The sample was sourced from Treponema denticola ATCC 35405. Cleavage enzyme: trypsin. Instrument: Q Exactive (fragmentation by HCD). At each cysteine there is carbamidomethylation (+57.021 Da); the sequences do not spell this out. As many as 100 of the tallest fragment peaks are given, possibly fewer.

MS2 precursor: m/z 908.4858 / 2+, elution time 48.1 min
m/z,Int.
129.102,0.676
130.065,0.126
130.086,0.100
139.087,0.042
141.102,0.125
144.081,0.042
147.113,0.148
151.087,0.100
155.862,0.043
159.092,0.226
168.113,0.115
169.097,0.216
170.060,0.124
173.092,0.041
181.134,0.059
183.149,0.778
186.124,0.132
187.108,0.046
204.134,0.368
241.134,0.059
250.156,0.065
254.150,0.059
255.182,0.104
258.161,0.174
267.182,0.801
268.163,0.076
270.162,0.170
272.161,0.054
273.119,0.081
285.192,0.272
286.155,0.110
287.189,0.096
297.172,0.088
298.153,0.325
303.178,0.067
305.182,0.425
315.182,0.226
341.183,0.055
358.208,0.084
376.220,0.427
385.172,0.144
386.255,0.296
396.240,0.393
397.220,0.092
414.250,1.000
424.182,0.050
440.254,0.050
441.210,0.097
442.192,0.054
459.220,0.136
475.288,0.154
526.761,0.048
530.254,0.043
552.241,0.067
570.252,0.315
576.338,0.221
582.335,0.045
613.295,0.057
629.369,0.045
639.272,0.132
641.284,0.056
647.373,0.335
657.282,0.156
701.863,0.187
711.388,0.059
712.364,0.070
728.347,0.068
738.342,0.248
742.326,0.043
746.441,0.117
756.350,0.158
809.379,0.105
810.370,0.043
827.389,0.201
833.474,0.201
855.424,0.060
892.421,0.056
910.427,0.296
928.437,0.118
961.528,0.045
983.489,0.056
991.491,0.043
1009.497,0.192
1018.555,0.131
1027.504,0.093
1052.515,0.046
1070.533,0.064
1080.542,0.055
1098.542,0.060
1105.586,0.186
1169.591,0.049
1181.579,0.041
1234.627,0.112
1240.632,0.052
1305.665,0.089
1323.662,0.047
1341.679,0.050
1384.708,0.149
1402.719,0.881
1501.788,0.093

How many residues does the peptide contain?
The peptide has 18 residues.

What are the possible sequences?
KWVPAESGQSVATVATGK
Estimated confidence: very strong

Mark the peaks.
147.113: y1 | 204.134: y2 | 305.182: y3 | 376.220: y4 | 475.288: y5 | 576.338: y6 | 647.373: y7 | 746.441: y8 | 833.474: y9 | 961.528: y10 | 1018.555: y11 | 1105.586: y12 | 1234.627: y13 | 1305.665: y14 | 1402.719: y15 | 701.863: y15++ | 1501.788: y16 | 315.182: b2 | 414.250: b3 | 582.335: b5 | 711.388: b6 | 983.489: b9 | 1070.533: b10 | 1169.591: b11 | 1240.632: b12 | 1341.679: b13 | 129.102: y1-H2O | 130.086: y1-NH3 | 186.124: y2-H2O | 187.108: y2-NH3 | 358.208: y4-H2O | 1384.708: y15-H2O | 297.172: b2-H2O | 298.153: b2-NH3 | 396.240: b3-H2O | 397.220: b3-NH3 | 1052.515: b10-H2O | 526.761: b10-H2O++ | 1323.662: b13-H2O | 712.364: b14-NH3++ | 287.189: a2 | 386.255: a3 | 141.102: int. PA-CO | 169.097: int. PA | 173.092: int. AT | 254.150: int. VAT-H2O | 258.161: int. WV-CO | 268.163: int. VPA | 272.161: int. VAT | 273.119: int. SGQ | 286.155: int. WV | 385.172: int. PAES | 442.192: int. PAESG | 570.252: int. PAESGQ | 159.092: immonium W